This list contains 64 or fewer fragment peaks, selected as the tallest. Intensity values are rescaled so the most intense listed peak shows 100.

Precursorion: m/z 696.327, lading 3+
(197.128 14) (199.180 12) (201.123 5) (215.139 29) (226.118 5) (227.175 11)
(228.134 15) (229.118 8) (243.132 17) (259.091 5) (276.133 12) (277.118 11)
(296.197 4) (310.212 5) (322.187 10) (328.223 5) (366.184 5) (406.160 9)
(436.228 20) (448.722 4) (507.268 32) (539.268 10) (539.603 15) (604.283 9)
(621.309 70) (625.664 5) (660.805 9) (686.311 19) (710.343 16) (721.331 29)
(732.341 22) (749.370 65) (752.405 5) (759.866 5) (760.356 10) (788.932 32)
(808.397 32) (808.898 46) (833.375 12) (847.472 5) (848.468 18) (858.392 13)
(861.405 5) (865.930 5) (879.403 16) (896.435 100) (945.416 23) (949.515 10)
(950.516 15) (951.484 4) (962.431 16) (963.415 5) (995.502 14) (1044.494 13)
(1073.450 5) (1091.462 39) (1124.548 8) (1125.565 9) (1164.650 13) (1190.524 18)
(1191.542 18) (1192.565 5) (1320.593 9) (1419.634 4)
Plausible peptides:
1. DKNEQAFEEVFQNANFR picked at isotope +1, probability 0.90
Intensity explained: 52%
Source protein: Replication protein A 70 kDa DNA-binding subunit (RPA1, P27694)
Protein positions: 552-568
Species: Homo sapiens
Assigned peaks: 201.123 [internal EV-28]; 226.118 [b2-18]; 229.118 [internal EV]; 259.091 [internal EE]; 276.133 [internal FQ]; 277.118 [internal FE]; 322.187 [y2]; 406.160 [internal FEE]; 436.228 [y3]; 448.722 [y7^2+]; 507.268 [y4]; 604.283 [y5-17]; 621.309 [y5]; 686.311 [b6]; 732.341 [y6-17]; 749.370 [y6]; 833.375 [b7]; 879.403 [y7-17]; 896.435 [y7]; 962.431 [b8]; 995.502 [y8]; 1073.450 [b9-18]; 1091.462 [b9]; 1124.548 [y9]; 1190.524 [b10]; 1320.593 [b11-17]

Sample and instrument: The analysed material came from Homo sapiens. The sample: material: cell lysate tryptic digest; method: 1D RP UHPLC-MS/MS, 60 min gradient. The proteins underwent trypsin digestion. MS2 fragmentation method: HCD.